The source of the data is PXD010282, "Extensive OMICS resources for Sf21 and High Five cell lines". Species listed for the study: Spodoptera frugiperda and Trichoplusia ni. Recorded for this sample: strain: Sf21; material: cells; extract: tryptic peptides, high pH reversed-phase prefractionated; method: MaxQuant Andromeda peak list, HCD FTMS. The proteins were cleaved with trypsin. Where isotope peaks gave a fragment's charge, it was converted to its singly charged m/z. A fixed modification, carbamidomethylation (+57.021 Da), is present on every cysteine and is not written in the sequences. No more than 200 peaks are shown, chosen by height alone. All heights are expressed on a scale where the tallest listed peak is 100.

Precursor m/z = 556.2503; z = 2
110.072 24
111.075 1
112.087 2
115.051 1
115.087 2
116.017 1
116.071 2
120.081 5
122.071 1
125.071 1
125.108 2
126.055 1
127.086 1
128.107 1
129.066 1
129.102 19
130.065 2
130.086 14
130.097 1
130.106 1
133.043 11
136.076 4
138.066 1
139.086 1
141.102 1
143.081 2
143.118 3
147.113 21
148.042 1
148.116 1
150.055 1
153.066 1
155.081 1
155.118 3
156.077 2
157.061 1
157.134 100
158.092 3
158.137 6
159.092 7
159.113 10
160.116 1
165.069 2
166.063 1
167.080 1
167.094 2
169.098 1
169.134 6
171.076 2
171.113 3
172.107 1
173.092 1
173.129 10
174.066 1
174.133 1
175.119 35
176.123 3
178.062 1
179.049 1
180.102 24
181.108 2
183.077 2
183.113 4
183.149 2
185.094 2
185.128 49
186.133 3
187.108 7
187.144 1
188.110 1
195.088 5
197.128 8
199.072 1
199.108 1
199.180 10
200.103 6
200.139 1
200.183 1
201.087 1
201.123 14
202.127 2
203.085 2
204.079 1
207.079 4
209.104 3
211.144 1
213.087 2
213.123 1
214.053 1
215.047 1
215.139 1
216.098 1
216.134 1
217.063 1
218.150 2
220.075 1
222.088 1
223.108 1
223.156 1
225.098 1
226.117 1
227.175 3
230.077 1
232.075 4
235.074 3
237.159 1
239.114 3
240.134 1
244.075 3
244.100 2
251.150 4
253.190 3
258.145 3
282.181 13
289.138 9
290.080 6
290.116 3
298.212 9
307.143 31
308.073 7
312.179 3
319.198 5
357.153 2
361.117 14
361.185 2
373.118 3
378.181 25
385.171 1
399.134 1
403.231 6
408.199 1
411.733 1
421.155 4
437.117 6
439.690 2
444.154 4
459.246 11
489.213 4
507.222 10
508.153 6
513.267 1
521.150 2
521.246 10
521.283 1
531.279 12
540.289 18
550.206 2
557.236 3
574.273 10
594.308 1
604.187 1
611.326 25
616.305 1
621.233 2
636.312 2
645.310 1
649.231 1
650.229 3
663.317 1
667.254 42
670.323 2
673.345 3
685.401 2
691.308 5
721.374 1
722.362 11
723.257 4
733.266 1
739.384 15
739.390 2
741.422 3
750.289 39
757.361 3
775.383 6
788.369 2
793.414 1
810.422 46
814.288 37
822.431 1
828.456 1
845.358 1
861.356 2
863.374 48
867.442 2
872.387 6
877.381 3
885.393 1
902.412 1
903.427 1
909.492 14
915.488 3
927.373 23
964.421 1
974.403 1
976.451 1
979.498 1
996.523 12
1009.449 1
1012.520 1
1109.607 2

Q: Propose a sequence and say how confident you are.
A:
1. ALLM(ox)CEACK 99%

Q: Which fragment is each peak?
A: y(1) (147.113) | y(2) (307.143) | y(3) (378.181) | y(4) (507.222) | y(5) (667.254) | y(6) (814.288) | y(7) (927.373) | b(2) (185.128) | b(3) (298.212) | y(1)-H2O (129.102) | y(1)-NH3 (130.086) | y(2)-NH3 (290.116) | y(4)-H2O (489.213) | y(5)-NH3 (650.229) | y(6)-CH4SO (750.289) | y(6)-NH3++ (399.134) | y(7)-CH4SO (863.374) | b(6)-CH4SO (670.323) | a(2) (157.134) | int CEA (361.117) | int LM(ox)C (421.155) | int M(ox)CE (437.117) | int M(ox)CEA (508.153) | int CEAC (521.150) | imm C(cam) (133.043) | y(1) isotope (148.116) | a(2) isotope (158.137) | b(2) isotope (186.133)

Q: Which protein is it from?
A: Replication factor C subunit 3 (LOC118276101, A0A2H1VET7, Spodoptera frugiperda), residues 226 to 234 (not unique: other genes encoding it, 1).

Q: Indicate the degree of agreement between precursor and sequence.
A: With a calculated m/z of 556.2509, the error comes to -1.0 ppm.

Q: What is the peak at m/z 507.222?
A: The identity of the m/z 507.222 peak is y(4): the last 4 residues (EACK), charge 1+.